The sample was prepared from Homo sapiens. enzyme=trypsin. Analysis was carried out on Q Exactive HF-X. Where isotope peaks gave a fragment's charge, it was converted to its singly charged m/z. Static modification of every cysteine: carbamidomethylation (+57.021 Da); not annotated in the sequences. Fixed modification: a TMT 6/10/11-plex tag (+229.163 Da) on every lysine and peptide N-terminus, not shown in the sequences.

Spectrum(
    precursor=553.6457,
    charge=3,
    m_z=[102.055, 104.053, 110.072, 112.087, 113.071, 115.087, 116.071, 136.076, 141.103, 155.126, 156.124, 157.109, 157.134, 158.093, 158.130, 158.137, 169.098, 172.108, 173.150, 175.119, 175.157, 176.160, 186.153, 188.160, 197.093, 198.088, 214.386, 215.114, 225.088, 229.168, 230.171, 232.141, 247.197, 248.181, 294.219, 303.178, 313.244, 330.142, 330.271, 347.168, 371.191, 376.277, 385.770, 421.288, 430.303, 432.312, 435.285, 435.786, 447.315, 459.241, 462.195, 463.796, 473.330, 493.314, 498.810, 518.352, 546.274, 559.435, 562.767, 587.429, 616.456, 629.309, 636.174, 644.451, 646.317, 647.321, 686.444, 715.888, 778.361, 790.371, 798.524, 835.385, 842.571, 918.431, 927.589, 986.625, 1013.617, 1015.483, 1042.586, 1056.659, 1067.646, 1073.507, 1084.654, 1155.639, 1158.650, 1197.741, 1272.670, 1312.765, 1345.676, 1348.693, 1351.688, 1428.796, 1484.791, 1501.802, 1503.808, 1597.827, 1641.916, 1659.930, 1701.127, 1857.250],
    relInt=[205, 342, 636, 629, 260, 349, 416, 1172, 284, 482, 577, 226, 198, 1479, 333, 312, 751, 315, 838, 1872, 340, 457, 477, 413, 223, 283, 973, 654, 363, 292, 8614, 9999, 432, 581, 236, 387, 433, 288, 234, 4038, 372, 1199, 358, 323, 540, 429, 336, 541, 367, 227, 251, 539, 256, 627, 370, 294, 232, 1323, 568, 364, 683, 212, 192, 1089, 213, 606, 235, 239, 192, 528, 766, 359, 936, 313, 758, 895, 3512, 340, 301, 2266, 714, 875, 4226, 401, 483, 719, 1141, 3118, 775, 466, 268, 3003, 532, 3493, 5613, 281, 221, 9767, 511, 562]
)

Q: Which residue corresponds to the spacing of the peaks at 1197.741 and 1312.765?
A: The peaks are 115.024 apart, matching aspartate (D) with residue mass 115.027.

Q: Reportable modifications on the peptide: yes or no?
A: No modification to report.

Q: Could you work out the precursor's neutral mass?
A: M = (m/z − 1.00728) × 3 = 1657.915 Da.

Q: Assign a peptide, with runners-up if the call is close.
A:
1. KGPGAGSALDDGR, 0.99

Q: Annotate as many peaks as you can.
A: Imm-R-NH3 112.087; y1-H2O 157.109; y1-NH3 158.093; y1 175.119; y2-NH3 215.114; intact tag 230.171; y2 232.141; b1++ 294.219; y3-NH3 330.142; y3 347.168; b5++ 435.285; y4 462.195; b6++ 463.796; a1 559.435; b1 587.429; a2 616.456; b2 644.451; y6 646.317; y8 790.371; b4 798.524; y10 918.431; b7 1013.617; y11 1015.483; a8 1056.659; b8 1084.654; b9 1197.741; b10 1312.765

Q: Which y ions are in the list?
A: y1, y2, y3, y4, y6, y8, y10 and y11.

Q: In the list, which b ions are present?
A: b1, b2, b4, b5, b6, b7, b8, b9 and b10.

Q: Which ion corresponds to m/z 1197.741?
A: Identity of m/z 1197.741: b9 - the first 9 residues (KGPGAGSAL), charge 1+.

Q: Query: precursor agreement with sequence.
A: Theory gives m/z 553.6457; the error is then 0.0 ppm.